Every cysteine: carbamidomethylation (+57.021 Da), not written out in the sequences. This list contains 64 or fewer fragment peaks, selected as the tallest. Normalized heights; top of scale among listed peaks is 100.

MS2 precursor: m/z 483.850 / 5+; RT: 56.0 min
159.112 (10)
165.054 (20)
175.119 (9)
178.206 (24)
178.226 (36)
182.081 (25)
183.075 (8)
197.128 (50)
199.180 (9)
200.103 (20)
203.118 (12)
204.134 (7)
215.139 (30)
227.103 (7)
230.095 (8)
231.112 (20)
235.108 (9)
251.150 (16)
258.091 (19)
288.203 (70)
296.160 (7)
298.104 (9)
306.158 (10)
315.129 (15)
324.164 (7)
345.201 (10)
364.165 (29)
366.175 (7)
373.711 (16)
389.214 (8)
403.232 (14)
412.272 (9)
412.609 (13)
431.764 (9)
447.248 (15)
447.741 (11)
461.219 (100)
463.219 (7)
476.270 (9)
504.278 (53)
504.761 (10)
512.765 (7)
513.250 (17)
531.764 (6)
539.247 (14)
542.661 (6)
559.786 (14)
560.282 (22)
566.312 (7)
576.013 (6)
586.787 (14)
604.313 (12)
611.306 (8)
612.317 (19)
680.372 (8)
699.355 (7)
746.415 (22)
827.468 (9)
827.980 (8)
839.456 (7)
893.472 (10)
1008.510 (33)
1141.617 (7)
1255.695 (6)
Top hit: LHDFVSK[+114.0429]TVIKPESCVPCGK
Est. probability: 0.75
Also possible: LHDFVSKTVIK[+114.0429]PESCVPCGK - 0.20
Protein: Rac GTPase-activating protein 1 (RACGAP1, Q9H0H5); Organism: Homo sapiens; Observed mass: 2414.214 Da
Ion assignments, assuming the first:
461.219 y4
364.165 y3
560.282 y5
231.112 y4++
612.317 b5
513.250 b4
251.150 b2
839.456 b14-H2O++
699.355 b6
204.134 y2
512.765 b8-H2O++
1141.617 b9
366.175 b3

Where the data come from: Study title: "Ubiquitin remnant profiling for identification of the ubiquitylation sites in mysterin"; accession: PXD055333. The sample was obtained from Homo sapiens. Experimental condition: strain: HEK293T; material: cells; genotype: mysterin RING finger mutant (H4014N) overexpression; extract: K-ε-GG ubiquitin remnant peptide enrichment. The enzyme used for digestion was trypsin. Instrument and fragmentation method: Orbitrap Fusion Lumos, HCD.